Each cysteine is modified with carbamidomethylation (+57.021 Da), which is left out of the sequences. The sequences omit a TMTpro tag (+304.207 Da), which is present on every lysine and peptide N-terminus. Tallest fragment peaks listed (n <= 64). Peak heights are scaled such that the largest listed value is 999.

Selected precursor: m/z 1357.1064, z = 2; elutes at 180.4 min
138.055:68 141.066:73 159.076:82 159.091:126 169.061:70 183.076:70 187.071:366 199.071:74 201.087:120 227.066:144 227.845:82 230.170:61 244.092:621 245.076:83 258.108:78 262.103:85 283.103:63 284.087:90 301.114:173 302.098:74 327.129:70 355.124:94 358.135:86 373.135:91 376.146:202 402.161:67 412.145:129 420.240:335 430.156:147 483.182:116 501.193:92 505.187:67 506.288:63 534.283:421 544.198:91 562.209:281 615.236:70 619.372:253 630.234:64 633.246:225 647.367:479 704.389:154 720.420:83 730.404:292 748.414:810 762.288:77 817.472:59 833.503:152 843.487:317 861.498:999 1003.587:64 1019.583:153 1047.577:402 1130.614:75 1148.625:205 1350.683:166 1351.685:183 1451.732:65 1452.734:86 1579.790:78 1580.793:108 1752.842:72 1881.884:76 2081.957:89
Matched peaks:
| m/z | ion |
|---|---|
| 262.103 | y2+ |
| 376.146 | y4+ |
| 505.187 | y5+ |
| 562.209 | y6+ |
| 633.246 | y7+ |
| 762.288 | y8+ |
| 420.240 | b1+ |
| 534.283 | b2+ |
| 647.367 | b3+ |
| 748.414 | b4+ |
| 861.498 | b5+ |
| 1047.577 | b6+ |
| 1148.625 | b7+ |
| 1350.683 | b9+ |
| 1451.732 | b10+ |
| 1579.790 | b11+ |
| 244.092 | y2-H2O+ |
| 245.076 | y2-NH3+ |
| 301.114 | y3-H2O+ |
| 302.098 | y3-NH3+ |
| 358.135 | y4-H2O+ |
| 544.198 | y6-H2O+ |
| 615.236 | y7-H2O+ |
| 730.404 | b4-H2O+ |
| 843.487 | b5-H2O+ |
| 1130.614 | b7-H2O+ |
| 506.288 | a2+ |
| 619.372 | a3+ |
| 720.420 | a4+ |
| 833.503 | a5+ |
| 1019.583 | a6+ |
| 159.076 | int(GE-CO) |
| 169.061 | int(GE-H2O) |
| 183.076 | int(EA-H2O) |
| 187.071 | int(GE) |
| 201.087 | int(EA) |
| 258.108 | int(EAG) |
| 373.135 | int(GDEA) |
| 402.161 | int(DTQG) |
| 430.156 | int(QGDE) |
| 159.091 | imm W |
| 1351.685 | b9+ iso1 |
| 1452.734 | b10+ iso1 |
| 1580.793 | b11+ iso1 |
Interpretation: DNLTLWTSDTQGDEAEAGEGGEN - very high
Chemical formula: C105[13C]7H170N28[15N]2O48
Calculated monoisotopic mass: 2712.1959 Da
Mass error: +0.9 ppm
Cleavages seen: 16 of 22
Protein match: 14-3-3 protein zeta/delta (YWHAZ, P63104)
Position in protein: 223-245
Species: Homo sapiens
Neutral mass: 2712.198 Da

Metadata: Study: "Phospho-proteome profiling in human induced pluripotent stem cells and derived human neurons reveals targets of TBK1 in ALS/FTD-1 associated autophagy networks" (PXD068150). Source species: Homo sapiens. Recorded for this sample: method: TMTpro 18-plex, Orbitrap HCD MS2. The peptides come from proteins digested with trypsin. The experiment used HCD for fragmentation.